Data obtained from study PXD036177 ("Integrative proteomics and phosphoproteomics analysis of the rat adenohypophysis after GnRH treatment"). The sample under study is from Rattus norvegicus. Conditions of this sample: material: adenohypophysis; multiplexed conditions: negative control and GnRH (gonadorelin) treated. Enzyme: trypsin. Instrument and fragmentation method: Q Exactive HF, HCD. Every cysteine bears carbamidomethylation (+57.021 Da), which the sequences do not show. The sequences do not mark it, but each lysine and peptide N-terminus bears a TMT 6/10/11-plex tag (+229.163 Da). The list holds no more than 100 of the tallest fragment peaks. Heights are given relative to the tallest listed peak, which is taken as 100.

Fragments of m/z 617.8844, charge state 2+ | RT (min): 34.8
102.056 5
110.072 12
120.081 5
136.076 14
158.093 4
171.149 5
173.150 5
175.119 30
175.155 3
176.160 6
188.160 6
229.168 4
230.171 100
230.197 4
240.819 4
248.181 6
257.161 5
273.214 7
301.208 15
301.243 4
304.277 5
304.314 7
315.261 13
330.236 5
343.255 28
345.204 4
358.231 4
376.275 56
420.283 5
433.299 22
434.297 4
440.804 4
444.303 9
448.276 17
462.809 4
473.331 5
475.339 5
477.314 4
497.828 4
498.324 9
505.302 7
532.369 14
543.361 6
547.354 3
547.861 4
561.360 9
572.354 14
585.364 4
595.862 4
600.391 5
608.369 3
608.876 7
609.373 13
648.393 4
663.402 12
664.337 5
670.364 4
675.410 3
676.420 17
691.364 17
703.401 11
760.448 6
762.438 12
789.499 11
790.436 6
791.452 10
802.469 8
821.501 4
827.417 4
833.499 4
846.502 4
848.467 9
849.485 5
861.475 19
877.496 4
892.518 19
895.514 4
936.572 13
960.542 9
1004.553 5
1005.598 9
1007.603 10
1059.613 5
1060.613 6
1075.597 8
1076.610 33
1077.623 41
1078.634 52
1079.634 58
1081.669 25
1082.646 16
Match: LTQMVGK
Assignment confidence: firm
Elemental formula: C49[13C]8H101N11[15N]2O14S; Calculated monoisotopic mass: 1233.7521 Da; Error: +1.8 ppm; Backbone bonds with an ion: 6 of 6; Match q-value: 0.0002; Order taken from the database: none
Explained peaks: 230.171 tag ion, 376.275 y1, 343.255 b1, 433.299 y2, 892.518 y6, 532.369 y3, 572.354 b3, 315.261 a1, 609.373 precursor-NH3(2+), 663.402 y4, 703.401 b4, 791.452 y5, 444.303 b2, 802.469 b5, 608.876 precursor-H2O(2+), 675.410 a4